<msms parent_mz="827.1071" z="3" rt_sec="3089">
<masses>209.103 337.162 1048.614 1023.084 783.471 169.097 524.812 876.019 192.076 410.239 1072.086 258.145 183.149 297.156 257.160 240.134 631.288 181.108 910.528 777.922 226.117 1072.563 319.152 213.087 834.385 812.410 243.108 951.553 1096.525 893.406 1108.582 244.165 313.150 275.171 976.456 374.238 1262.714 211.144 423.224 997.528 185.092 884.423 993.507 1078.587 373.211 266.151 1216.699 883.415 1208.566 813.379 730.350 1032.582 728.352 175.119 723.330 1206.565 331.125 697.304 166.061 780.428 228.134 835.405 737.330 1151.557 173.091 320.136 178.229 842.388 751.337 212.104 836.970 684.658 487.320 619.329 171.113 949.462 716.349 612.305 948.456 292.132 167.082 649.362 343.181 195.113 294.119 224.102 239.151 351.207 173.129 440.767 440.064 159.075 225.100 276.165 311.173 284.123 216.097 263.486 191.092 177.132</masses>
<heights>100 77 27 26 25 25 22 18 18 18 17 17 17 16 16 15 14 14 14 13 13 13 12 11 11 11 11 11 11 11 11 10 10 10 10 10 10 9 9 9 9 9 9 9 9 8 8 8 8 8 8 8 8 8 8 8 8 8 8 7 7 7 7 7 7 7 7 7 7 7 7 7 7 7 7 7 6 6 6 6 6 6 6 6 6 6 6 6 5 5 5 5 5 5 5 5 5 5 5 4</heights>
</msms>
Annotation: 169.097 internal PA | 181.108 a2 | 183.149 internal PI-28 | 191.092 b2-18 | 195.113 internal PP | 209.103 b2 | 211.144 internal PI | 226.117 internal QP | 228.134 internal VQ | 240.134 internal APA | 244.165 y4^2 | 257.160 y2-18 | 258.145 y2-17 | 266.151 internal PAP | 275.171 y2 | 297.156 internal PAQ | 319.152 b3-18 | 320.136 b3-17 | 337.162 b3 | 374.238 y3 | 410.239 internal PAQL | 487.320 y4 | 524.812 y10^2 | 631.288 b6-98 | 716.349 b13^2 | 728.352 b7-98 | 783.471 y7 | 876.019 y17^2 | 910.528 y18-98^2 | 951.553 y9 | 1023.084 y20-98^2 | 1048.614 y10 | 1072.086 y20^2 | 1216.699 y12
Suggested sequence: AHQPQS[Phospho]PARPIPAPPAPAQLVQK
Match confidence: firm
Other candidates: nothing close
PTMs: phosphorylation on S6 | Formula: C108H176N33O32P | Calculated mass: 2478.2897 Da | Precursor error: +3.9 ppm | Share of listed intensity explained: 55% | Cleavages seen: 10 of 22 | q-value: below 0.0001 | Taxon: Mus musculus | Observed mass: 2478.299 Da

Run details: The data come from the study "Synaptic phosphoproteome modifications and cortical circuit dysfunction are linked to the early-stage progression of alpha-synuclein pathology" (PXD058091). The sample analysed here came from Mus musculus. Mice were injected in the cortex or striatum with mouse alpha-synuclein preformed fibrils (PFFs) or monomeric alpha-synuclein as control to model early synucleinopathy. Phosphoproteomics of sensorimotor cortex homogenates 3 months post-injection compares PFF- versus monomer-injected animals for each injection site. The sample: strain: C57; material: sensorimotor cortex homogenate; treatment: alpha-synuclein preformed fibrils; time: 3 months post-injection; extract: phosphopeptide enrichment (PolyMAC). The proteins were cleaved with trypsin. Measured on Orbitrap Fusion Lumos (HCD).